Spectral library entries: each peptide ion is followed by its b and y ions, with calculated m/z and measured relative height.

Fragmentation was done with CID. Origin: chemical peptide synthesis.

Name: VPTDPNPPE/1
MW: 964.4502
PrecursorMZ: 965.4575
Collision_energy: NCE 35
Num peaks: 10
342.166 71 y3
413.203 12 b4
456.209 3 y4
510.256 3 b5
553.262 35 y5
624.299 100 b6
668.289 7 y6
721.352 12 b7
818.404 2 b8
866.389 16 y8

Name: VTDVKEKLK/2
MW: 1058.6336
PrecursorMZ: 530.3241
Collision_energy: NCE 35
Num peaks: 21
201.123 10 b2
260.197 9 y2
272.160 3 b5++
316.150 27 b3
323.218 3 y5++
372.753 26 y6++
388.292 23 y3
400.729 1 b7++
415.219 13 b4
430.266 62 y7++
457.271 13 b8++
480.790 100 y8++
517.334 24 y4
543.314 4 b5
645.429 44 y5
672.356 17 b6
744.498 39 y6
800.451 17 b7
859.525 53 y7
913.535 48 b8
960.572 5 y8

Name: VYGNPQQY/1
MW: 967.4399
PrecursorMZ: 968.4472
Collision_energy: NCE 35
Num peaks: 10
310.140 5 y2
434.203 4 b4
438.198 1 y3
531.256 3 b5
535.251 100 y4
649.294 7 y5
659.315 18 b6
706.315 15 y6
787.373 64 b7
869.379 4 y7

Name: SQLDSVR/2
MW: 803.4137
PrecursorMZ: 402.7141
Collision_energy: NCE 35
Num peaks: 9
175.119 2 y1
216.098 54 b2
274.187 2 y2
329.182 14 b3
359.198 3 y6++
361.219 6 y3
444.209 2 b4
476.246 31 y4
589.330 100 y5

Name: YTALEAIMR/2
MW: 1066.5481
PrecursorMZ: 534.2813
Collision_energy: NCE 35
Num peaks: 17
175.119 6 y1
265.118 22 b2
306.159 13 y2
336.155 7 b3
402.226 4 y7++
419.243 16 y3
449.239 14 b4
452.750 3 y8++
490.281 37 y4
578.282 9 b5
619.323 53 y5
649.319 7 b6
732.407 31 y6
762.403 7 b7
803.444 100 y7
893.444 5 b8
904.492 6 y8

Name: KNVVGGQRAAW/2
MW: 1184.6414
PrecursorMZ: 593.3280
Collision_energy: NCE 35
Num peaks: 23
205.097 4 y1
243.145 11 b2
342.214 16 b3
344.680 2 y6++
420.246 2 b8++
422.725 1 y8++
441.282 20 b4
455.764 12 b9++
491.283 52 b10++
498.303 9 b5
503.272 5 y4
529.281 2 y10++
555.325 2 b6
631.331 4 y5
683.383 2 b7
688.353 15 y6
745.374 100 y7
839.485 3 b8
844.442 68 y8
910.522 2 b9
943.511 28 y9
981.559 5 b10
1057.554 65 y10